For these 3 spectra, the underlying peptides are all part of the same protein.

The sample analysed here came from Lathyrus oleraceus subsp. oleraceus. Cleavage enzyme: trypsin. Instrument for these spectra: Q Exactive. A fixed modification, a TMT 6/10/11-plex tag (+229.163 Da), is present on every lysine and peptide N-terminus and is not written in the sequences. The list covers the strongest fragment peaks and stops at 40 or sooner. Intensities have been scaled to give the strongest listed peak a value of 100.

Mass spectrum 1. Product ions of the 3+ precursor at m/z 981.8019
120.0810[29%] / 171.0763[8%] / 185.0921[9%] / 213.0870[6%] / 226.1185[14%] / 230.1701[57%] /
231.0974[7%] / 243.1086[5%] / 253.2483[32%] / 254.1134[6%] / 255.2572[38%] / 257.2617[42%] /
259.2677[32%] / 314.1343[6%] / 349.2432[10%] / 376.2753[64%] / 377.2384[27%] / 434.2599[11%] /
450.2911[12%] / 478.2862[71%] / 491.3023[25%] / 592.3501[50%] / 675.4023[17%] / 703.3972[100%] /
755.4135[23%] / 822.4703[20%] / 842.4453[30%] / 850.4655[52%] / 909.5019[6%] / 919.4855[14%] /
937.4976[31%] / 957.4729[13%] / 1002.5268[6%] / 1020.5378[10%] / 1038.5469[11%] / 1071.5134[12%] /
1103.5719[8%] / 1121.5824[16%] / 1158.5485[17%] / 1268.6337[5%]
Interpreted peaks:
120.0810	immonium F
213.0870	internal TE-H2O
226.1185	internal PQ
230.1701	cleaved tag
231.0974	internal TE
243.1086	internal NQ
349.2432	a1
376.2753	y1
377.2384	b1
450.2911	a2
478.2862	b2
491.3023	y2
592.3501	y3
675.4023	a4
703.3972	b4
755.4135	y4
822.4703	a5
842.4453	y5
850.4655	b5
909.5019	a6
919.4855	b6-H2O
937.4976	b6
957.4729	y6
1020.5378	b7-H2O
1038.5469	b7
1071.5134	y7
1121.5824	b8-H2O
1158.5485	y8
1268.6337	b9
Candidates:
1. FTPQFSTTETSSNQSNDSYTDK (0.99)

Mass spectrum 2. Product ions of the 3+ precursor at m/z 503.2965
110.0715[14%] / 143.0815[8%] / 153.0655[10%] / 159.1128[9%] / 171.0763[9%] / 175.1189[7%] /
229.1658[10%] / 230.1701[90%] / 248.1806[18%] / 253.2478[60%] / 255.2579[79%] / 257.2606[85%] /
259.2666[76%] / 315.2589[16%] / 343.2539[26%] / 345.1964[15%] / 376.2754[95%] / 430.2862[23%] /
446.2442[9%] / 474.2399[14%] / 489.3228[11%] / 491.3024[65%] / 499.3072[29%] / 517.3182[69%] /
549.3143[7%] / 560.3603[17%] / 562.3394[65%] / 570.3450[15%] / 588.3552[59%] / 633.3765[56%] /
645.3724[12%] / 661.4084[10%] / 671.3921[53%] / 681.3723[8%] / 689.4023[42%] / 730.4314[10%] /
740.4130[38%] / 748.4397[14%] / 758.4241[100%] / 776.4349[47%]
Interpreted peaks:
143.0815	internal AA
230.1701	cleaved tag
315.2589	a1
343.2539	b1
376.2754	y1
430.2862	b2
489.3228	a3
491.3024	y2
499.3072	b3-H2O
517.3182	b3
560.3603	a4
562.3394	y3
570.3450	b4-H2O
588.3552	b4
633.3765	y4
661.4084	a5
671.3921	b5-H2O
689.4023	b5
748.4397	a6
758.4241	b6-H2O
776.4349	b6
Candidates:
1. ISSATSVAADK (0.99)

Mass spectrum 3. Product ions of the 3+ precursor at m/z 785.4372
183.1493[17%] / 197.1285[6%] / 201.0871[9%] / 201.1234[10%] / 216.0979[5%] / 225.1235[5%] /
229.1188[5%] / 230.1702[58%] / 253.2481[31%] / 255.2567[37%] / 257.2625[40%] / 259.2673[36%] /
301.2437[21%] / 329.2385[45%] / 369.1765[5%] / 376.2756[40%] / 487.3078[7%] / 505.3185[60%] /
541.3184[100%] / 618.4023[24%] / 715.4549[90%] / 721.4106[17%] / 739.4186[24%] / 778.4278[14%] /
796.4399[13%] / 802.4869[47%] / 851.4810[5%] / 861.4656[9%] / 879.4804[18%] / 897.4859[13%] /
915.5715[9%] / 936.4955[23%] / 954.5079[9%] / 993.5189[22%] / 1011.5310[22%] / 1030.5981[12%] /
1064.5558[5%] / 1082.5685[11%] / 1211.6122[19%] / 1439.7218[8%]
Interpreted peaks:
201.0871	internal AE
201.1234	internal IS
216.0979	internal GTG
229.1188	internal ID
230.1702	cleaved tag
301.2437	a1
329.2385	b1
376.2756	y1
487.3078	y2-H2O
505.3185	y2
541.3184	b3
618.4023	y3
715.4549	y4
721.4106	b5-H2O
739.4186	b5
778.4278	b6-H2O
796.4399	b6
802.4869	y5
879.4804	b7-H2O
897.4859	b7
915.5715	y6
936.4955	b8-H2O
954.5079	b8
993.5189	b9-H2O
1011.5310	b9
1030.5981	y7
1064.5558	b10-H2O
1082.5685	b10
1211.6122	b11
1439.7218	b13
Candidates:
1. VPDPTGTGGAEIDISPIEK (0.99)

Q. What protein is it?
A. Low-temperature-induced 65 kDa protein (KIW84_012911, A0A9D5BIT4, Pisum sativum).

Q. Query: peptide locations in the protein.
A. VPDPTGTGGAEIDISPIEK (161-179), FTPQFSTTETSSNQSNDSYTDK (575-596), ISSATSVAADK (688-698).

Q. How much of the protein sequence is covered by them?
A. Coverage 5% (52/1036 residues).